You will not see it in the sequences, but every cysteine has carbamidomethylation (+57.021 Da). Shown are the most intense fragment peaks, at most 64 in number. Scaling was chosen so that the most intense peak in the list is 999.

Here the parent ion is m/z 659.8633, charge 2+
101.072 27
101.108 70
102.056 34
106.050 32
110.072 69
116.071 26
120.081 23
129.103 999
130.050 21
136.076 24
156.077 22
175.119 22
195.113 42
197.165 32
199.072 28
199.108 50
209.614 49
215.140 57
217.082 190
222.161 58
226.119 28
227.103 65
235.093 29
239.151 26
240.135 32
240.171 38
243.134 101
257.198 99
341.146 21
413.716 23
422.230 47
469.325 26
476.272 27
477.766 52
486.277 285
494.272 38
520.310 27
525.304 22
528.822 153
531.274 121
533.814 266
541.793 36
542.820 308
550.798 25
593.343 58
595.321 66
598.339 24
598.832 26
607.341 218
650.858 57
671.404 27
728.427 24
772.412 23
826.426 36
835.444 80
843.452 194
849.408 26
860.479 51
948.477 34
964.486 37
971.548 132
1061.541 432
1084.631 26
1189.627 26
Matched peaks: y1 at 106.05, y2 at 235.09, y4 at 476.27, b4 at 469.33, b6 at 671.40, b7 at 728.43, b8 at 843.45, b8 2+ at 422.23, b9 at 971.55, b9 2+ at 486.28, b10 at 1084.63, b10 2+ at 542.82, b11 2+ at 607.34, y2-H2O at 217.08, b8-NH3 at 826.43, b8-NH3 2+ at 413.72, b9-NH3 2+ at 477.77, b10-H2O 2+ at 533.81, b11-H2O 2+ at 598.34, b11-NH3 2+ at 598.83, a1 at 101.11, prec-H2O 2+ at 650.86, imm(E) at 102.06
Interpretation: KAIRAMGDKIES
Conf.: 0.99
Modifications: none
Elemental formula: C55H99N17O18S
Error: +3.5 ppm
Explained intensity: 40%
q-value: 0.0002
Precursor neutral mass: 1317.712 Da

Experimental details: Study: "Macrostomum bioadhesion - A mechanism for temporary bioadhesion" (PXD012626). Source species: Macrostomum lignano. Conditions of this sample: strain: DV1; material: tail tissue; extract: deglycosylated. Digestion of the proteins employed Lys-N. Setup: Q Exactive, HCD.